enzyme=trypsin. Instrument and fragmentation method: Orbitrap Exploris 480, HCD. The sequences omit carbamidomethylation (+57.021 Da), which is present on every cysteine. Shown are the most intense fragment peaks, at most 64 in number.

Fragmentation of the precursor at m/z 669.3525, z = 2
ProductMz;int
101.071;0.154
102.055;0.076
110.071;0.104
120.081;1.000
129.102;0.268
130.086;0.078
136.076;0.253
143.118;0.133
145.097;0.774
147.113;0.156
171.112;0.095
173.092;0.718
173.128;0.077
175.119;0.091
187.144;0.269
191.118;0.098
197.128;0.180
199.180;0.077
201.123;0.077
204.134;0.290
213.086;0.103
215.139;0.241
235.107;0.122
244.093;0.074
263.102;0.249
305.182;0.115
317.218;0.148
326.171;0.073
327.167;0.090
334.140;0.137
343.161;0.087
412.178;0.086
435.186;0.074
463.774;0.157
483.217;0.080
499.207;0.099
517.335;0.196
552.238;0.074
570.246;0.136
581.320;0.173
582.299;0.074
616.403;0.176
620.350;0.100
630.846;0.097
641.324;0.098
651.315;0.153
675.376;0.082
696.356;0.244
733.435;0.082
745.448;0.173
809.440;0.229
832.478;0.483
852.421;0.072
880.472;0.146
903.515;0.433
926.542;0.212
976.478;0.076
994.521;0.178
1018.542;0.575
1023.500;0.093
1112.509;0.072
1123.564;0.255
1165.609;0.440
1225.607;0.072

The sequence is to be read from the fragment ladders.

Taking the precursor at m/z 669.3525 with its charge of 2+, we get a neutral mass of 1336.690 Da.

y ions, from the C-terminus, starting at water plus a proton (19.018):
y1 147.113: +128.095 = K
y2 204.134: +57.021 = G
y3 317.218: +113.084 = L/I
y5 517.335: +200.117 = a gap, perhaps L/I + S, or T + V
y6 616.403: +99.068 = V
y7 745.448: +129.045 = E
y8 832.478: +87.030 = S
y9 903.515: +71.037 = A
y10 1018.542: +115.027 = D
y11 1165.609: +147.067 = F
Mass difference, last y ion to MH+: 172.09 = a gap, perhaps A + T

b series, read from the N-terminus, beginning at a proton (1.007):
b2 173.092: +172.085 = a gap, perhaps A + T
b4 435.186: +262.094 = a gap, perhaps D + F, or M + M

From these steps alone: {172.085}FDASEV{200.117}LGK. Each L may be isoleucine.

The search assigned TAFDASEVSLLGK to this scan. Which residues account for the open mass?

Gap 172.085 -> TA (172.085)
Gap 200.117 -> SL (200.116)
Whole peptide: calculated 1336.687 Da, measured 1336.690.

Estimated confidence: probable, 95%
Labelled peaks: [(120.081, "Imm-F"), (145.097, "a2"), (173.092, "b2"), (1018.542, "y10"), (832.478, "y8"), (1165.609, "y11"), (903.515, "y9"), (204.134, "y2"), (129.102, "y1-H2O"), (263.102, "internal FD"), (517.335, "y5"), (616.403, "y6"), (745.448, "y7"), (147.113, "y1"), (317.218, "y3"), (334.140, "internal AFD"), (143.118, "internal LG-CO"), (235.107, "internal FD-CO"), (171.112, "internal LG"), (130.086, "y1-NH3"), (173.128, "internal SL-CO"), (201.123, "internal SL"), (102.055, "Imm-E"), (435.186, "b4")]